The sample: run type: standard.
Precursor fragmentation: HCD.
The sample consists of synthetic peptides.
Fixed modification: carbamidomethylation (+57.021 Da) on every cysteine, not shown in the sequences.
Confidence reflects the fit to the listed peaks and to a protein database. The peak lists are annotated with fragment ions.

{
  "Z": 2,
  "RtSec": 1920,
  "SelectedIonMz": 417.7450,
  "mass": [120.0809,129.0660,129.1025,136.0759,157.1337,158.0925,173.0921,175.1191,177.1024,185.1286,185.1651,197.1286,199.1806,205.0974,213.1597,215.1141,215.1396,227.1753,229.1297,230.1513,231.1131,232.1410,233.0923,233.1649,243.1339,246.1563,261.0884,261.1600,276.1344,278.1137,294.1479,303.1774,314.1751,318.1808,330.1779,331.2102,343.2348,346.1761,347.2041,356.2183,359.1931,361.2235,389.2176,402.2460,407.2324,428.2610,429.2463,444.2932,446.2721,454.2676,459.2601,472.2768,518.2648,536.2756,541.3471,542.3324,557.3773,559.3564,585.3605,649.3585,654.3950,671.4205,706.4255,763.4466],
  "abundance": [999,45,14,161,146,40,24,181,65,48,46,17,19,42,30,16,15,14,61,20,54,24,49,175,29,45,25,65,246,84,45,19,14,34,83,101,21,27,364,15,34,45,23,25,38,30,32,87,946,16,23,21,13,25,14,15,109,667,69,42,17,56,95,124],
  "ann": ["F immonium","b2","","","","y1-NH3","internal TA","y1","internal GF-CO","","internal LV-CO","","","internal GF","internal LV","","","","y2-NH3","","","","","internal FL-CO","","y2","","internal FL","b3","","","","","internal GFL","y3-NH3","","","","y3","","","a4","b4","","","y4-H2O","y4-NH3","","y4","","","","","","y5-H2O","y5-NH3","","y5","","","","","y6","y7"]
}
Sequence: AGFLVTAR, probability 0.99
PTMs: none; Molecular formula: C38H63N11O10; Backbone bonds with an ion: 7 of 7; Neutral mass: 833.475 Da